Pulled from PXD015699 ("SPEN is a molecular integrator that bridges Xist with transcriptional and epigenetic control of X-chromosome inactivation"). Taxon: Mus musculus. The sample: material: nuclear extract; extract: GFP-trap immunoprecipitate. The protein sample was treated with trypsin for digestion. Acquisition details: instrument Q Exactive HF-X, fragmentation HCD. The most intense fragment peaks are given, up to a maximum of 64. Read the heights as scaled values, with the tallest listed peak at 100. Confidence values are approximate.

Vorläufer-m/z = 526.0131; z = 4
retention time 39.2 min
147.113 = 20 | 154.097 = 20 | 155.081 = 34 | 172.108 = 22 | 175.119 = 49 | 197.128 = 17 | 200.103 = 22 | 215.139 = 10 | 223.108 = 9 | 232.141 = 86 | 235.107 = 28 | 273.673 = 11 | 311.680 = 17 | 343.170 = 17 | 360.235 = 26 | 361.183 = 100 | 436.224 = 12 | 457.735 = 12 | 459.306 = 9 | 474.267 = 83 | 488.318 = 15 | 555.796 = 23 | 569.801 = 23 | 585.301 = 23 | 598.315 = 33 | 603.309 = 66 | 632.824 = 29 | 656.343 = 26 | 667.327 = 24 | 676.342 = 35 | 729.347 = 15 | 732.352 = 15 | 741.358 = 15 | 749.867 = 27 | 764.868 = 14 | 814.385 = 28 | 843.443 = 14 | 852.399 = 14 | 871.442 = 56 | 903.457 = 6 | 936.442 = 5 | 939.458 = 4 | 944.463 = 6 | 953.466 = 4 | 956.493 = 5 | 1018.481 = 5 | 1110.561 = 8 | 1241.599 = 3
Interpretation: KGAGLGYSHPGLGSSEEIEGR, probability 0.90
Mods: none
Monoisotopic mass: 2100.0236 Da
Bonds covered: 9 of 20
Neutral mass: 2100.023 Da
Annotation: 175.12 [y1]; 232.14 [y2]; 361.18 [y3]; 474.27 [y4]; 603.31 [y5]; 732.35 [y6]; 871.44 [b9]; 436.22 [b9++]; 569.80 [b12++]; 598.32 [b13++]; 749.87 [b16++]; 814.39 [b17++]; 343.17 [y3-H2O]; 585.30 [y5-H2O]; 632.82 [b14-H2O++]; 676.34 [b15-H2O++]; 741.36 [b16-NH3++]; 843.44 [a9]; 155.08 [internal-PG]